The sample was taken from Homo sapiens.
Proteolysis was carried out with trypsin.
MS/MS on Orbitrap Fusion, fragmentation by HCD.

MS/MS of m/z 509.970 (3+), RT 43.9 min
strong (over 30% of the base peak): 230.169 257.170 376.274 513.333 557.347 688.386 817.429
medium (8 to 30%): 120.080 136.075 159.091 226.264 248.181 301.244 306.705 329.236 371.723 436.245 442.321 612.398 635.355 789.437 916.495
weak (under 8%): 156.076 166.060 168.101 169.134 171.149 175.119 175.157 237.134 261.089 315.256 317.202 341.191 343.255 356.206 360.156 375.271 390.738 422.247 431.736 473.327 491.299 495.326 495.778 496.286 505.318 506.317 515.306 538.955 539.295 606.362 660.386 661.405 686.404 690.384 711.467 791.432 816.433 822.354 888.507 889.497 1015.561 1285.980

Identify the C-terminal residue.
Lysine [K].

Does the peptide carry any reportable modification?
Yes, record a TMT 6/10/11-plex tag on the N-terminus and a TMT 6/10/11-plex tag on K9.

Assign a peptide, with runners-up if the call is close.
(tmt)-VLDMEVVHK(tmt)
Certainty: 99%

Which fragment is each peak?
{"230.169": "intact tag", "237.134": "int. VH", "257.170": "y2^2+", "261.089": "int. ME", "301.244": "a1", "306.705": "y3^2+", "329.236": "b1", "360.156": "int. LDM", "376.274": "y1", "442.321": "b2", "513.333": "y2", "557.347": "b3", "612.398": "y3", "688.386": "b4", "711.467": "y4", "789.437": "a5", "817.429": "b5", "888.507": "a6", "916.495": "b6", "1015.561": "b7"}

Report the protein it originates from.
Protein downstream neighbor of Son (DONSON, Q9NYP3), residues 518 to 526.

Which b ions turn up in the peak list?
b1, b2, b3, b4, b5, b6 and b7.